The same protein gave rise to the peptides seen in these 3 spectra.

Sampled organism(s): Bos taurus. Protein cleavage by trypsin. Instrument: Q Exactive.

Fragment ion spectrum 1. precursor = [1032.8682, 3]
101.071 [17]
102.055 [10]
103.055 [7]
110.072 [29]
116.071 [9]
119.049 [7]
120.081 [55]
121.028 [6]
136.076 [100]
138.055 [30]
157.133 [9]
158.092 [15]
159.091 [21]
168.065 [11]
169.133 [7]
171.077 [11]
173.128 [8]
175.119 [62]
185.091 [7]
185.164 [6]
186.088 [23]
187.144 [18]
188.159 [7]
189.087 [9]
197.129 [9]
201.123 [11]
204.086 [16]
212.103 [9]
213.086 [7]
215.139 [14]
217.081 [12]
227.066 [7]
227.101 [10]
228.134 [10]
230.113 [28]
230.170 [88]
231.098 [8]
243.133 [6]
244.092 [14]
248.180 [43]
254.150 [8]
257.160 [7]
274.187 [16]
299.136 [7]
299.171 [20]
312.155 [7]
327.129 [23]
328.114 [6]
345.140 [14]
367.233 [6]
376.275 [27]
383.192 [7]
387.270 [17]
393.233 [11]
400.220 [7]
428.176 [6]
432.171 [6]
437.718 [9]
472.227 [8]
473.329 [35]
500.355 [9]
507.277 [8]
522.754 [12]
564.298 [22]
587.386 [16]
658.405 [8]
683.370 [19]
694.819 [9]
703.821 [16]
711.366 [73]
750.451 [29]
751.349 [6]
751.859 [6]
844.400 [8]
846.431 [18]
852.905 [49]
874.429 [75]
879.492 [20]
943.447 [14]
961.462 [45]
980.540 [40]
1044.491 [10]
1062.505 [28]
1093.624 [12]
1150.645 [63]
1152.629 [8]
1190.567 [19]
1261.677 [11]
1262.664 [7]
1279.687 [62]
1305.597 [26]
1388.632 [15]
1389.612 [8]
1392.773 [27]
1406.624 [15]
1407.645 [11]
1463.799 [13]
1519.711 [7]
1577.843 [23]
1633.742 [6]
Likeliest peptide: [+229.1629]-YGGGFYSTQDTINAIEGLTEYSLLVR
Conf.: 90%
Peak annotations:
101.071	imm(Q)
102.055	imm(E)
120.081	imm(F)
136.076	imm(Y)
158.092	y1-NH3
171.077	internal ST-H2O
173.128	internal SL-CO
175.119	y1
186.088	internal NA
187.144	internal TI-CO
189.087	internal ST
197.129	internal TI-H2O
201.123	internal SL
212.103	internal TQ-H2O
213.086	internal TE-H2O
215.139	internal TI
217.081	internal DT
228.134	internal IN
230.113	internal TQ
230.170	cleaved tag
231.098	internal TE
243.133	internal IE
244.092	internal QD
257.160	y2-NH3
274.187	y2
299.171	internal INA
327.129	internal TQD-H2O
345.140	internal TQD
387.270	y3
393.233	b1
400.220	internal TINA
432.171	internal STQD
500.355	y4
507.277	b3
564.298	b4
587.386	y5
683.370	a5
711.366	b5
750.451	y6
846.431	a6
874.429	b6
879.492	y7
943.447	b7-H2O
961.462	b7
980.540	y8
1044.491	b8-H2O
1062.505	b8
1093.624	y9
1150.645	y10
1190.567	b9
1261.677	y11-H2O
1262.664	y11-NH3
1279.687	y11
1305.597	b10
1388.632	b11-H2O
1389.612	b11-NH3
1392.773	y12
1463.799	y13
1519.711	b12
1577.843	y14

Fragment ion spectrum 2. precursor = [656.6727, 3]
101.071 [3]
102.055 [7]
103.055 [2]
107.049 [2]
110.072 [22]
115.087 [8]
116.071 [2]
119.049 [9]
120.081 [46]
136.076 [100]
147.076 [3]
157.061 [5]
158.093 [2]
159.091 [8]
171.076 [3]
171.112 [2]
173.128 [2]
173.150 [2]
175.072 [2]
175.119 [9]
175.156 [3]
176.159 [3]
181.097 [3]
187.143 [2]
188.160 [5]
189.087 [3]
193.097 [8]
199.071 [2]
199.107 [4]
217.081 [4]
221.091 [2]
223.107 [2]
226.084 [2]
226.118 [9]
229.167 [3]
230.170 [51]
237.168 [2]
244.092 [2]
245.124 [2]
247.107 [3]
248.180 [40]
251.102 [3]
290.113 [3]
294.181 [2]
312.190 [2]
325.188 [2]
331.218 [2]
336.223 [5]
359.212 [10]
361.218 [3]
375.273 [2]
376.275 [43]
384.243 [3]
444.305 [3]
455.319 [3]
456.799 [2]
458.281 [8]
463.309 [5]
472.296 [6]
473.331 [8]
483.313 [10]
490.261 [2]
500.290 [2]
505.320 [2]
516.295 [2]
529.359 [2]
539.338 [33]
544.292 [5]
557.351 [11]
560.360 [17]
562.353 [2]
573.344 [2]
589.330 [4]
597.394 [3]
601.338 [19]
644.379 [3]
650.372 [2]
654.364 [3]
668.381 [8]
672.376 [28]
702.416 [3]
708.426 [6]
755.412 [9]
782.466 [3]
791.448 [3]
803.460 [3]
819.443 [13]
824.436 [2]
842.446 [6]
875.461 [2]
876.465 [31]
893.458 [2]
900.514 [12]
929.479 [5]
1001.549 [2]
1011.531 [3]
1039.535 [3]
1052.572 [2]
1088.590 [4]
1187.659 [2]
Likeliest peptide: [+229.1629]-EIEAFGYSSSEYK[+229.1629]
Conf.: 99%
Peak annotations:
102.055	imm(E)
120.081	imm(F)
136.076	imm(Y)
147.076	internal SS-CO
157.061	internal SS-H2O
175.072	internal SS
189.087	internal SE-CO
193.097	internal GY-CO
199.071	internal SE-H2O
217.081	internal SE
221.091	internal GY
223.107	internal YS-CO
230.170	cleaved tag
251.102	internal YS
331.218	a1
359.212	b1
376.275	y1
444.305	a2
472.296	b2
539.338	y2
573.344	a3
601.338	b3
644.379	a4
650.372	y3-H2O
654.364	b4-H2O
668.381	y3
672.376	b4
755.412	y4
791.448	a5
819.443	b5
824.436	y5-H2O
842.446	y5
876.465	b6
929.479	y6
1011.531	a7
1039.535	b7

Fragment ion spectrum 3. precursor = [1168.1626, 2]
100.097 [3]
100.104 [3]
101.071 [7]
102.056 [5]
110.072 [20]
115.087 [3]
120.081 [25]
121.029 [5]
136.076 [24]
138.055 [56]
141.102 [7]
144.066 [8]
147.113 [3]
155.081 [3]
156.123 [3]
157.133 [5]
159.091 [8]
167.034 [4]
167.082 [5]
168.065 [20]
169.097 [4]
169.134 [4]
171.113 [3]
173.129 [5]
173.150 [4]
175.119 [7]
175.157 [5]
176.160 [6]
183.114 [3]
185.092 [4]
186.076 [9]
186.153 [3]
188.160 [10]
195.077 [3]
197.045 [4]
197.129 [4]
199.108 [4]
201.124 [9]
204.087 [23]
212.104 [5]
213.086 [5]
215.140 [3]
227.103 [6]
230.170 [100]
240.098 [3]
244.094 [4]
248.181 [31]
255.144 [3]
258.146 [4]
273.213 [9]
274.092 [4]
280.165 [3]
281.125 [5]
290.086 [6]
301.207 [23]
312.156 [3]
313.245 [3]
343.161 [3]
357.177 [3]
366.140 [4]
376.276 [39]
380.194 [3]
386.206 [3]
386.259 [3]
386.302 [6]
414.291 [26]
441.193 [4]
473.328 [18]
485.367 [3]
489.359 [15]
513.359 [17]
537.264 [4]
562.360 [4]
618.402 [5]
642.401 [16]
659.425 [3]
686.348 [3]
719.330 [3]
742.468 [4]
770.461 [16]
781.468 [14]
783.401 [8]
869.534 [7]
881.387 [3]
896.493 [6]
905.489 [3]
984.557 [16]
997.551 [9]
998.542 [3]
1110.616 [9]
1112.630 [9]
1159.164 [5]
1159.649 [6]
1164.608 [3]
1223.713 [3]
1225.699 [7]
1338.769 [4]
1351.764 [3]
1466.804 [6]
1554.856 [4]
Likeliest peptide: [+229.1629]-ALVEQVDQLLTDYEIK[+229.1629]
Conf.: 99%
Peak annotations:
101.071	imm(Q)
102.056	imm(E)
136.076	imm(Y)
230.170	cleaved tag
273.213	a1
301.207	b1
343.161	internal QVD
357.177	internal VEQ
376.276	y1
414.291	b2
485.367	a3
489.359	y2
513.359	b3
618.402	y3
642.401	b4
742.468	a5
770.461	b5
781.468	y4
869.534	b6
896.493	y5
984.557	b7
1110.616	y7
1159.164	parent-H2O^2
1159.649	parent-NH3^2
1223.713	y8
1225.699	b9
1351.764	y9
1466.804	y10
1554.856	b12

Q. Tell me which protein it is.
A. Complement component 5 (C5, A0A0F6QMJ3).